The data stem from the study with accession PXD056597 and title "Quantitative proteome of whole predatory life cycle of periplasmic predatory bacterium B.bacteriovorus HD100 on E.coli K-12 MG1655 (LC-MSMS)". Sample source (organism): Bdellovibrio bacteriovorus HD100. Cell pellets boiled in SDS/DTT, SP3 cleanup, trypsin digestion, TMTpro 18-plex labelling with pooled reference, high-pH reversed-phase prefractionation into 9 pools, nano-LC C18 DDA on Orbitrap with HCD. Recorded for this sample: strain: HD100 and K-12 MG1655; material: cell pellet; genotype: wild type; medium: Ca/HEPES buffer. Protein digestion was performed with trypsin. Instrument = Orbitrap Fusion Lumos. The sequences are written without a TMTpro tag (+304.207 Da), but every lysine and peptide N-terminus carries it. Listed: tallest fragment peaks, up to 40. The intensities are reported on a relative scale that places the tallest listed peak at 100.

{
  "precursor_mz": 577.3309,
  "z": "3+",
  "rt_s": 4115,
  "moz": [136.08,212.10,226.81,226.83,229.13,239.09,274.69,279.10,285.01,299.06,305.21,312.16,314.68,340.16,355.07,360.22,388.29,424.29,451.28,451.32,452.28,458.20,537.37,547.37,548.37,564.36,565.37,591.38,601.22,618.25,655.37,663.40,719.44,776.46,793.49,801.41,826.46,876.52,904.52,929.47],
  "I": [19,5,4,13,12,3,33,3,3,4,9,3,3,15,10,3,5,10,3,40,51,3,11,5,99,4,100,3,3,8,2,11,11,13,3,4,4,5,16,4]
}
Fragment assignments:
| m/z | ion |
|---|---|
| 451.32 | y1 +K |
| 548.37 | y2 +P |
| 274.69 | y2++ |
| 663.40 | y3 +D |
| 826.46 | y4 +Y |
| 452.28 | b1 +F |
| 565.37 | b2 +L |
| 719.44 | b4 +PG |
| 776.46 | b5 +G |
| 904.52 | b6 +Q |
| 424.29 | a1 |
| 537.37 | a2 |
| 876.52 | a6 |
| 212.10 | int PGG |
| 279.10 | int YD |
| 340.16 | int PGGQ |
| 618.25 | int PGGQYD |
| 136.08 | imm. Y |
| 305.21 | tag ion |
Leading candidate: FLPGGQYDPK [0.99]
Calculated mass: 1728.9696 Da | Mass error: +0.7 ppm | Backbone bonds with an ion: 8 of 9 | Protein's organism: Bdellovibrio bacteriovorus | Observed mass: 1728.971 Da